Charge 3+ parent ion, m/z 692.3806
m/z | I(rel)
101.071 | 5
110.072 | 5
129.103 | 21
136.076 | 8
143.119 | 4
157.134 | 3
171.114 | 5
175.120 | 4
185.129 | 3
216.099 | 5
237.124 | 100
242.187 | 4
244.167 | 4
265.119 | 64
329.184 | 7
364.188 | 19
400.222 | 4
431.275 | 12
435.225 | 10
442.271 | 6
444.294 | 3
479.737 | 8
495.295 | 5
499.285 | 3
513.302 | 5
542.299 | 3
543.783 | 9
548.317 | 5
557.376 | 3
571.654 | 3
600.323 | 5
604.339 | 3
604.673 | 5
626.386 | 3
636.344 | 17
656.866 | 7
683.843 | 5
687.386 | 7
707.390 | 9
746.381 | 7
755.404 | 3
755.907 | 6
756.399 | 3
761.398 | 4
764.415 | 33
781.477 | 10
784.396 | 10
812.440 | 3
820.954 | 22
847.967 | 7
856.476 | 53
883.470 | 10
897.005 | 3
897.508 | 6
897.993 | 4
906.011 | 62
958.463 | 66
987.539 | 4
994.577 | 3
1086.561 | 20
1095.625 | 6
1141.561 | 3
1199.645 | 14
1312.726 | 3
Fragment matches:
175.120: y1
431.275: y4
746.381: y7
958.463: y9
479.737: y9^2+
1086.561: y10
543.783: y10^2+
1199.645: y11
600.323: y11^2+
1312.726: y12
656.866: y12^2+
707.390: y13^2+
764.415: y14^2+
820.954: y15^2+
856.476: y16^2+
906.011: y17^2+
604.339: y17^3+
987.539: y18^2+
265.119: b2
364.188: b3
435.225: b4
755.404: y14-H2O^2+
755.907: y14-NH3^2+
812.440: y15-NH3^2+
847.967: y16-NH3^2+
897.005: y17-H2O^2+
237.124: a2
143.119: int VA-CO
157.134: int AI-CO
171.114: int VA
185.129: int AI
216.099: int NT
242.187: int LK
329.184: int INT
400.222: int AINT
442.271: int INTL
136.076: imm. Y
604.673: y17^3+ iso1
897.508: y17-H2O^2+ iso1
Matches: {"TYVAINTLLKPDEADKAGR": "99%"}
Mods: none; Monoisotopic mass: 2074.1059 Da; Precursor error: +6.8 ppm; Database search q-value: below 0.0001; Protein: Peptidase U32 (C3Y92_04625, A0A4P6HID1)

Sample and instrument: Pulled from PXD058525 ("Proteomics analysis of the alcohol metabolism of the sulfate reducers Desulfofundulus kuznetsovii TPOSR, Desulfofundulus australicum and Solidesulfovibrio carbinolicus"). The sample: material: cells; genotype: wild type; treatment: electron donor: methanol; dose: 20 mM; medium: sulfate basal medium with cobalt and vitamin B12; time: mid-exponential phase. Protease for the digest: trypsin. Mass spectrometer: Orbitrap Exploris 480. Fragmentation method: HCD.